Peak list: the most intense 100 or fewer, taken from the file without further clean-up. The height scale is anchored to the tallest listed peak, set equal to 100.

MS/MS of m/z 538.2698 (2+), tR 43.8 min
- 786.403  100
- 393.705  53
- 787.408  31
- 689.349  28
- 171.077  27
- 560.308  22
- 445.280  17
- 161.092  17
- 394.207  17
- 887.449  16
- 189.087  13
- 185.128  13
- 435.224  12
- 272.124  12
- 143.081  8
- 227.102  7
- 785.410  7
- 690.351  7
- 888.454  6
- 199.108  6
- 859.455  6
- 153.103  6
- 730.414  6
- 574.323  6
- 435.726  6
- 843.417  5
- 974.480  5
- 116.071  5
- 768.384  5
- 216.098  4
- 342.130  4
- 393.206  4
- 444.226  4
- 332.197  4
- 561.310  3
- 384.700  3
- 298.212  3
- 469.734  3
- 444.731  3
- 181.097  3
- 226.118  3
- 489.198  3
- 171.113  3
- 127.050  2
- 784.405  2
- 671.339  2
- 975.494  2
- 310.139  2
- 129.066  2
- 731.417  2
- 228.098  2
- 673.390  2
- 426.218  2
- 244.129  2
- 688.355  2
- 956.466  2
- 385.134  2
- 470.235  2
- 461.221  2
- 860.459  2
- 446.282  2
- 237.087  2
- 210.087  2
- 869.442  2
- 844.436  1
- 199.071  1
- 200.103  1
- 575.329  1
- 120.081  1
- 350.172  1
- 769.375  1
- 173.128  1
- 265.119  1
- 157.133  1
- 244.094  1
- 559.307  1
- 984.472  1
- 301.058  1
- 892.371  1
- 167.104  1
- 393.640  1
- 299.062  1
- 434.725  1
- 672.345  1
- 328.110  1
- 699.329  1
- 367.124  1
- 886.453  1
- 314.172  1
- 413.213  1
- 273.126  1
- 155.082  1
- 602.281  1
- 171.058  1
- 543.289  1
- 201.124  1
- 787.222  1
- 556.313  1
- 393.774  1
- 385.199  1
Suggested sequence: TSTPEDFIR(+10) (99%)
Elemental formula: C40[13C]6H72N8[15N]4O17 | Matched intensity: 77% | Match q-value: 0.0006 | Protein's organism: Homo sapiens | Order not fixed by the main ion series: none
Peaks accounted for:
F immonium: 120.081
a2: 161.092
b2-H2O: 171.077
internal TP-CO: 171.113
internal TP-H2O: 181.097
y1: 185.128
b2: 189.087
internal TP: 199.108
internal PE: 227.102
b3-H2O: 272.124
b3-H2O 13C: 273.126
y2: 298.212
internal PED: 342.130
y6-H2O^2+: 384.700
y6-H2O^2+ 13C: 385.199
y6^2+: 393.705
y6^2+ 13C: 394.207
y7-H2O^2+: 435.224
y7-H2O^2+ 13C: 435.726
y7^2+: 444.226
y7^2+ 13C: 444.731
y3: 445.280
y3 13C: 446.282
internal PEDF: 489.198
y4: 560.308
y4 13C: 561.310
internal PEDFI: 602.281
y5-H2O: 671.339
y5-H2O 13C: 672.345
y5: 689.349
y5 13C: 690.351
y6-NH3: 769.375
y6: 786.403
y6 13C: 787.408
y7-H2O: 869.442
y7: 887.449
y7 13C: 888.454
y8-H2O: 956.466
y8: 974.480

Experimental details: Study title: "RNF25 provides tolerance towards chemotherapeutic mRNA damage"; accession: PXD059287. The analysed material came from Homo sapiens. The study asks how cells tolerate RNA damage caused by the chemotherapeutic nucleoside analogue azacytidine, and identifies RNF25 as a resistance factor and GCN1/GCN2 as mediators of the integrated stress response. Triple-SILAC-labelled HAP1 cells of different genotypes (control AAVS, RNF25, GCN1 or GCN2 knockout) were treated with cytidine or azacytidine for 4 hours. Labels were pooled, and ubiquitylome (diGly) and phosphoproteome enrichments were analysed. Experimental condition: strain: HAP1; material: cells; dose: 5 µM; time: 4 hours; extract: diGly (ubiquitin remnant) peptide enrichment. Proteolysis: trypsin. The fragmentation method was HCD, and the measurements were made on Q Exactive Plus.